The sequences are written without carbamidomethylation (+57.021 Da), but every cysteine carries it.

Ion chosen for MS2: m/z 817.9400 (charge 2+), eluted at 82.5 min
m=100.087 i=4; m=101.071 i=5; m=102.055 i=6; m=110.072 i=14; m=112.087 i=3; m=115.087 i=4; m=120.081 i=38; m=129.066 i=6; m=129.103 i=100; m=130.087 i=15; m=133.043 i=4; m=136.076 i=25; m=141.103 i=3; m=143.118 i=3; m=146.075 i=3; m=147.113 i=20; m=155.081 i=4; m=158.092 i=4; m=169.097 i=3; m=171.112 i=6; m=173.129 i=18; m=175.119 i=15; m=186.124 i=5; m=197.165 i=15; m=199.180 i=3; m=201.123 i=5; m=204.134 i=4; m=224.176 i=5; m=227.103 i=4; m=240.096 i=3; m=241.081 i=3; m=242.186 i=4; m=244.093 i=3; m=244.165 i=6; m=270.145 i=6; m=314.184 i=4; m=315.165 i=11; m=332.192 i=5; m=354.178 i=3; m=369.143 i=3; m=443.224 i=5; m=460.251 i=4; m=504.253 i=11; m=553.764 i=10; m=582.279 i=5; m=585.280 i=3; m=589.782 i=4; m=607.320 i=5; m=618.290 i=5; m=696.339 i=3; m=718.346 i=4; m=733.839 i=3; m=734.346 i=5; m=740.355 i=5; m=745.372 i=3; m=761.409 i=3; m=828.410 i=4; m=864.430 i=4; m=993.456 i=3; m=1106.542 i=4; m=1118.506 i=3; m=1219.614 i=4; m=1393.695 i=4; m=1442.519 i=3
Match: KISSLLEEQFQQGK
ID confidence: 99%
Monoisotopic mass: 1633.8675 Da | Precursor mass error: -1.3 ppm | Matched intensity: 52% | Cleavages seen: 10 of 13 | Protein: Small ribosomal subunit protein eS8 (RPS8, P62241) | Protein positions: 157-170 | Observed mass: 1633.865 Da | Order not shown by the fragments: K1-I2, E8-Q9
Peak labels:
y1-H2O: 129.10
immonium F: 120.08
y1: 147.11
y1-NH3: 130.09
y3-NH3: 315.17
immonium E: 102.06
y2-H2O: 186.12
y5: 607.32
immonium Q: 101.07
y3: 332.19
b2-H2O: 224.18
y4-NH3: 443.22
y12: 1393.70
y2: 204.13
y7: 864.43
y6-NH3: 718.35
y4: 460.25
y3-H2O: 314.18
y9: 1106.54
y10: 1219.61
b2: 242.19
y8: 993.46
y13-NH3^2+: 745.37

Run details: Source species: Homo sapiens. Sample conditions: material: fibroblast cells; treatment: interleukin 1-beta; extract: nuclear protein fraction; method: data-dependent LC-MS/MS, Q Exactive, label-free. Fragmentation technique: HCD.